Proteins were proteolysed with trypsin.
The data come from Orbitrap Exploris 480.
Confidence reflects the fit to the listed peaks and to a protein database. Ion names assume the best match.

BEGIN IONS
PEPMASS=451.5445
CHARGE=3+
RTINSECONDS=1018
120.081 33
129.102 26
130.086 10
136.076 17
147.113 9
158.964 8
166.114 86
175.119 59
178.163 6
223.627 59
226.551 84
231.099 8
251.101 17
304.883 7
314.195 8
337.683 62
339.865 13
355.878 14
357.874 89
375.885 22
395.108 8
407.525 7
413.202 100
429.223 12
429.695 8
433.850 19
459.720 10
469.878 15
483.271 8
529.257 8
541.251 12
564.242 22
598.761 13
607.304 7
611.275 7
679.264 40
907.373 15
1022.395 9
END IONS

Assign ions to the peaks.
y1 +R 175.119, y2^2 +R 166.114, y3^2 +D 223.627, y5^2 +VE 337.683, y7^2 +ED 459.720, y9^3 +YR 413.202, b4 564.242, b5 +D 679.264, b7 +VE 907.373, b8 +D 1022.395, y2-NH3 314.195, y3-NH3 429.223, y8-NH3^2 529.257, a2 251.101, imm Y 136.076

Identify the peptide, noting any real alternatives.
1. DYREDVEDRR | 99%